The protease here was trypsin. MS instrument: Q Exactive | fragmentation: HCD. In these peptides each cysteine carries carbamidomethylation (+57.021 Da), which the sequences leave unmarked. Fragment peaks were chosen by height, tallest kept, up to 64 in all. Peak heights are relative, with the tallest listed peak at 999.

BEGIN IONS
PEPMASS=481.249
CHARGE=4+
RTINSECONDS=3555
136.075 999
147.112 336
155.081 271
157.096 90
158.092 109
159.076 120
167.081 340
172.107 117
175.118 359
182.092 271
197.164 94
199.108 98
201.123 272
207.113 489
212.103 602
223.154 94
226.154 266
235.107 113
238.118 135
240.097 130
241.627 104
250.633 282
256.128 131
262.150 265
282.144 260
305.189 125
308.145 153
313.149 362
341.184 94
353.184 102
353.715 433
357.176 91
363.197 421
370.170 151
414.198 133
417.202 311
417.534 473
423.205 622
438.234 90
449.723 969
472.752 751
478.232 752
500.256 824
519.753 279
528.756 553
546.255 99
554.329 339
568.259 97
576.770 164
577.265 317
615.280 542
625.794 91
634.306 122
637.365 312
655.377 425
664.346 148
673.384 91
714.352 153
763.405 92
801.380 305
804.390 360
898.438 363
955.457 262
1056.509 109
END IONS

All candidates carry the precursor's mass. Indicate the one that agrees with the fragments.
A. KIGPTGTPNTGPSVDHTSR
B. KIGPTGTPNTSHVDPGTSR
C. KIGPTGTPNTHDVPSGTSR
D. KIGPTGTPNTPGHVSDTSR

KIGPTGTPNTGPSVDHTSR, listed as A.

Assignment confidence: 99%
Fragment annotation:
155.081: internal GP
158.092: y1-NH3
159.076: internal TG
175.118: y1
199.108: internal PT
212.103: internal PN
238.118: internal GPT-H2O
241.627: y4-H2O^2+
250.633: y4^2+
256.128: internal GPT
262.150: y2
308.145: y5^2+
313.149: internal TPN
341.184: internal GPSV
357.176: internal PTGT
363.197: y3
370.170: internal GTPN
414.198: internal TPNT
423.205: y12^3+
449.723: y8^2+
478.232: y9^2+
500.256: y4
519.753: y10-H2O^2+
528.756: y10^2+
554.329: b6
576.770: y11-H2O^2+
577.265: y11-NH3^2+
615.280: y5
625.794: y12-NH3^2+
634.306: y12^2+
637.365: b7-H2O
655.377: b7
714.352: y6
801.380: y7
898.438: y8
955.457: y9
1056.509: y10